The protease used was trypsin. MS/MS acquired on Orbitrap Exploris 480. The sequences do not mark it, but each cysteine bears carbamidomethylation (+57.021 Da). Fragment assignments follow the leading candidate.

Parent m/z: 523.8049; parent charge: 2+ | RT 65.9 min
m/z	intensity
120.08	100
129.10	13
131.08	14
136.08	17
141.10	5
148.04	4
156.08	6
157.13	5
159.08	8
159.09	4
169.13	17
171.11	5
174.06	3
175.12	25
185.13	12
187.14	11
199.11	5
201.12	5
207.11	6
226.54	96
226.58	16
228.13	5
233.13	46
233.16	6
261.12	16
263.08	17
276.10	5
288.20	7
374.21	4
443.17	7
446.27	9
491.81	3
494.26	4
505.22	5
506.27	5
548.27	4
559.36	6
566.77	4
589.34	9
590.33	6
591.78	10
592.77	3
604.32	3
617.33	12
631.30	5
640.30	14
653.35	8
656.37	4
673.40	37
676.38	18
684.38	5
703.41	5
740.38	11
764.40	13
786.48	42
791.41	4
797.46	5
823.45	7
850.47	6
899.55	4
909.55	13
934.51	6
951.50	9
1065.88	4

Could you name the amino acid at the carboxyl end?
R = arginine.

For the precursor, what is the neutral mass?
M = (m/z − 1.00728) × 2 = 1045.595 Da.

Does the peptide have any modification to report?
Yes. Modification entry: oxidation on M1.

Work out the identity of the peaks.
y1 at 175.12, y2 at 288.20, y4 at 446.27, y5 at 559.36, y6 at 673.40, y7 at 786.48, y8 at 899.55, b2 at 261.12, b3 at 374.21, y6-NH3 at 656.37, a2 at 233.13, prec-CH4SO++ at 491.81

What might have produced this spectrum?
M(+15.99)IINLSAIR
Estimated probability: 99%
Competing matches: none in contention

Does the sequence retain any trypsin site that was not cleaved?
There are none.